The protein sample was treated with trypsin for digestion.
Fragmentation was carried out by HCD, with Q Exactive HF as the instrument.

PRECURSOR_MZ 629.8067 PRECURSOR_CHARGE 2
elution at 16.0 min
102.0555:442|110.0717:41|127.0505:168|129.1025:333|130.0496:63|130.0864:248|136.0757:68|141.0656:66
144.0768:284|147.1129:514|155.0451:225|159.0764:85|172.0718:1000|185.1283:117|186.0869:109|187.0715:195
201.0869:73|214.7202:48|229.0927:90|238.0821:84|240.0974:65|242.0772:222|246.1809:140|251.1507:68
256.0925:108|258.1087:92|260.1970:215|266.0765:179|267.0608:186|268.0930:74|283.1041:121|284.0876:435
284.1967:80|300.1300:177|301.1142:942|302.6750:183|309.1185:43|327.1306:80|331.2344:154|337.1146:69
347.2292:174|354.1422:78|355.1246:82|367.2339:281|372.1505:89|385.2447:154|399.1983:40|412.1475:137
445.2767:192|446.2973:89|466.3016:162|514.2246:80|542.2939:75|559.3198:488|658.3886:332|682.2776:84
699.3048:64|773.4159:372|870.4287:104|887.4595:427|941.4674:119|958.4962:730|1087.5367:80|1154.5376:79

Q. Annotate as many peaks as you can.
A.
ion	m/z
y1	147.1129
y2	260.1970
y3	331.2344
y4	445.2767
y5	559.3198
y6	658.3886
y7	773.4159
y8	887.4595
y9	958.4962
y10	1087.5367
b2	172.0718
b3	301.1142
b4	372.1505
y1-H2O	129.1025
y1-NH3	130.0864
y5-NH3	542.2939
y8-NH3	870.4287
y9-NH3	941.4674
b2-NH3	155.0451
b3-H2O	283.1041
b3-NH3	284.0876
b4-H2O	354.1422
b4-NH3	355.1246
b7-H2O	682.2776
a2	144.0768
int GE-CO	159.0764
int AL	185.1283
int AN	186.0869
int GE	187.0715
int EA	201.0869
int NN	229.0927
int GEA-H2O	240.0974
int GEA	258.1087
int NNA	300.1300
int VNNA	399.1983
imm(E)	102.0555

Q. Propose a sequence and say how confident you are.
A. NGEANDVNNALK, 0.99

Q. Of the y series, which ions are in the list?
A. y1, y2, y3, y4, y5, y6, y7, y8, y9 and y10.

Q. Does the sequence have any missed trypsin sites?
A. None.

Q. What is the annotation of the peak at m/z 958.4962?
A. The peak at m/z 958.4962 is assigned to y9, which represents the last 9 residues (ANDVNNALK), charge 1+.